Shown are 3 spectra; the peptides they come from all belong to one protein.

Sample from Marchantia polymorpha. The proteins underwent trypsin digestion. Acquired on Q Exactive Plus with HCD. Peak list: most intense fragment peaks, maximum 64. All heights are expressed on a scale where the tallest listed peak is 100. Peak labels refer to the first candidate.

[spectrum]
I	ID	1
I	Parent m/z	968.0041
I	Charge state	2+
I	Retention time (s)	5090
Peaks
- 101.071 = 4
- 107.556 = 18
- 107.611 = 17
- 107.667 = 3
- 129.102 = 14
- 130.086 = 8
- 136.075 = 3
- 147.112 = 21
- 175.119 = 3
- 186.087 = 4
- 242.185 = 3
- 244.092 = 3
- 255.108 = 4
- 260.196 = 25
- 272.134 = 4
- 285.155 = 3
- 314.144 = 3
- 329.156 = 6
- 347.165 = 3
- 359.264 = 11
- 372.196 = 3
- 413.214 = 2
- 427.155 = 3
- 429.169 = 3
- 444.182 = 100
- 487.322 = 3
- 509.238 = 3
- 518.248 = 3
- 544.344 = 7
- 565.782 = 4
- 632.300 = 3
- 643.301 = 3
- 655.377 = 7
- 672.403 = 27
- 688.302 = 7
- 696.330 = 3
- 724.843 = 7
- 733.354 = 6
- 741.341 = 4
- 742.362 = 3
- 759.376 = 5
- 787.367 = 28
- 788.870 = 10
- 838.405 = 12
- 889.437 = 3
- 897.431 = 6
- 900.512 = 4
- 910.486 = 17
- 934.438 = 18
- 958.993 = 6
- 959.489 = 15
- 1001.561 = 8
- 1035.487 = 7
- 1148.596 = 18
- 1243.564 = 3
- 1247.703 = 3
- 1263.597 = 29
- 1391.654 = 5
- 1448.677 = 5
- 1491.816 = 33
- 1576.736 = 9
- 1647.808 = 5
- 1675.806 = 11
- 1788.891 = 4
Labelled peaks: 147.112 y1 +K, 260.196 y2 +I, 359.264 y3 +V, 487.322 y4 +Q, 544.344 y5 +G, 672.403 y6 +Q, 900.512 y8 +LD, 1001.561 y9 +T, 1247.703 y11 +VF, 1491.816 y13 +PF, 910.486 y16^2 +RGD, 272.134 b2 +DR, 329.156 b3 +G, 444.182 b4 +D, 688.302 b6 +PF, 787.367 b7 +V, 934.438 b8 +F, 1035.487 b9 +T, 518.248 b9^2, 1263.597 b11 +LD, 632.300 b11^2, 1391.654 b12 +Q, 696.330 b12^2, 1448.677 b13 +G, 724.843 b13^2, 1576.736 b14 +Q, 788.870 b14^2, 1675.806 b15 +V, 838.405 b15^2, 1788.891 b16 +I, 129.102 y1-H2O, 130.086 y1-NH3, 242.185 y2-H2O, 655.377 y6-NH3, 255.108 b2-NH3, 427.155 b4-NH3, 509.238 b9-H2O^2, 565.782 b10-H2O^2, 759.376 a7, 1647.808 a15, 958.993 parent-H2O^2, 959.489 parent-NH3^2, 186.087 int QG, 244.092 int DQ, 285.155 int GQV, 314.144 int QGQ, 413.214 int QGQV, 429.169 int DQGQ, 101.071 imm. Q
Shortlist: {"DRGDPFVFTLDQGQVIK": "confident, 99%"}

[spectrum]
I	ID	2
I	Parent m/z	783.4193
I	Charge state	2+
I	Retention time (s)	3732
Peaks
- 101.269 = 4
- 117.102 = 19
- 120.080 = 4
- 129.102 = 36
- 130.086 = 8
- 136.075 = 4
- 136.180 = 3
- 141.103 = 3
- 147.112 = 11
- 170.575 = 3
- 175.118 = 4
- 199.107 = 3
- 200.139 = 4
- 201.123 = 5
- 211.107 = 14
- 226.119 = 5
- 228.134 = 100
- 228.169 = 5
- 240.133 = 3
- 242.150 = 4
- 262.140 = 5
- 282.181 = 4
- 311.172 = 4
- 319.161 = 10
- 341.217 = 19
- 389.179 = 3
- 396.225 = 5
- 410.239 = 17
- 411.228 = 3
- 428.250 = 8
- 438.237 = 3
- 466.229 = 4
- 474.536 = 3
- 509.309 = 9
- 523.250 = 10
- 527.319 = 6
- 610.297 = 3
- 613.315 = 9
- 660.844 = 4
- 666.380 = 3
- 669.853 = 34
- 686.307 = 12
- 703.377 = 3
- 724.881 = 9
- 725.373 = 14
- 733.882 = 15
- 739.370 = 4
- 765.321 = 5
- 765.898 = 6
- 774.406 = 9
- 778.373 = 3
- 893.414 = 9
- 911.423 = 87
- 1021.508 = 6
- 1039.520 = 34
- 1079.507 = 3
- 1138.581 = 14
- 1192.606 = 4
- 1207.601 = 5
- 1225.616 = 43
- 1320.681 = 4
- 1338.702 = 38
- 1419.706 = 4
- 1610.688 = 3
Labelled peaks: 147.112 y1 +K, 262.140 y2 +D, 319.161 y3 +G, 466.229 y4 +F, 523.250 y5 +G, 686.307 y6 +Y, 911.423 y8 +PQ, 1039.520 y9 +K, 1138.581 y10 +V, 1225.616 y11 +S, 613.315 y11^2, 1338.702 y12 +L, 669.853 y12^2, 733.882 y13^2 +Q, 228.134 b2 +VQ, 341.217 b3 +L, 428.250 b4 +S, 527.319 b5 +V, 1419.706 b13, 129.102 y1-H2O, 130.086 y1-NH3, 893.414 y8-H2O, 1021.508 y9-H2O, 1207.601 y11-H2O, 1320.681 y12-H2O, 660.844 y12-H2O^2, 724.881 y13-H2O^2, 725.373 y13-NH3^2, 211.107 b2-NH3, 410.239 b4-H2O, 411.228 b4-NH3, 509.309 b5-H2O, 200.139 a2, 774.406 parent-H2O^2, 201.123 int LS, 226.119 int PQ, 228.169 int VK, 242.150 int QL, 389.179 int PQY, 120.080 imm. F, 136.075 imm. Y
Shortlist: {"VQLSVKPQYGFGDK": "confident, 99%"}

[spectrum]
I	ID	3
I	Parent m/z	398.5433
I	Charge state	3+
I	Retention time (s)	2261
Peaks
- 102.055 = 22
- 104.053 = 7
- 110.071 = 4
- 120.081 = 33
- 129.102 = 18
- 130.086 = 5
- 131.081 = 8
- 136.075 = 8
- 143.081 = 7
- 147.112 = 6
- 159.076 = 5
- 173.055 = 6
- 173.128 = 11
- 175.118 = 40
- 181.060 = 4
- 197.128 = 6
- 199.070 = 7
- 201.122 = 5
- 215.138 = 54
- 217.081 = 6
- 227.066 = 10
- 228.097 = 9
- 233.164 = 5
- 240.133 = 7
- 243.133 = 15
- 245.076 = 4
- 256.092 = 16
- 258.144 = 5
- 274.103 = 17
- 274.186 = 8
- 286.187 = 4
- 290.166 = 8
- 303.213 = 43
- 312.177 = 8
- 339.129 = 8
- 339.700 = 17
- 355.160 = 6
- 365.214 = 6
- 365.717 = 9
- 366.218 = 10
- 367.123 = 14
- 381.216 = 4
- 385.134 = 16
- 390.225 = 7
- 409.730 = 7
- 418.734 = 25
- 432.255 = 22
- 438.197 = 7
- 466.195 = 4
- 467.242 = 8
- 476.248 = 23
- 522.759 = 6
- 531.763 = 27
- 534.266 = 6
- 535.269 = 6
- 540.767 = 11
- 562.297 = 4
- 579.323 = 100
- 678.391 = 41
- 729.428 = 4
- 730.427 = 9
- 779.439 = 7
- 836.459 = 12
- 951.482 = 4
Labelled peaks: 175.118 y1 +R, 303.213 y2 +K, 432.255 y3 +E, 579.323 y4 +F, 290.166 y4^2, 678.391 y5 +V, 339.700 y5^2, 779.439 y6 +T, 390.225 y6^2, 836.459 y7 +G, 418.734 y7^2, 951.482 y8 +D, 476.248 y8^2, 540.767 y9^2 +E, 243.133 b2 +LE, 286.187 y2-NH3, 562.297 y4-NH3, 381.216 y6-H2O^2, 409.730 y7-H2O^2, 467.242 y8-H2O^2, 531.763 y9-H2O^2, 215.138 a2, 131.081 int GT-CO, 159.076 int GT, 173.055 int DG, 173.128 int TV-CO, 201.122 int TV, 217.081 int ED-CO, 227.066 int ED-H2O, 240.133 int EK-H2O, 245.076 int ED, 256.092 int DGT-H2O, 258.144 int EK, 274.103 int DGT, 102.055 imm. E, 120.081 imm. F
Shortlist: {"LEDGTVFEKR": "confident, 99%"}

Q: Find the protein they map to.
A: peptidylprolyl isomerase (AXG93_2490s1560, A0A176W7I9).

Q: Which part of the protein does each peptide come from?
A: DRGDPFVFTLDQGQVIK (84-100), VQLSVKPQYGFGDK (229-242), LEDGTVFEKR (308-317).

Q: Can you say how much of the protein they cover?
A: 7% coverage, from 41 of 579 residues.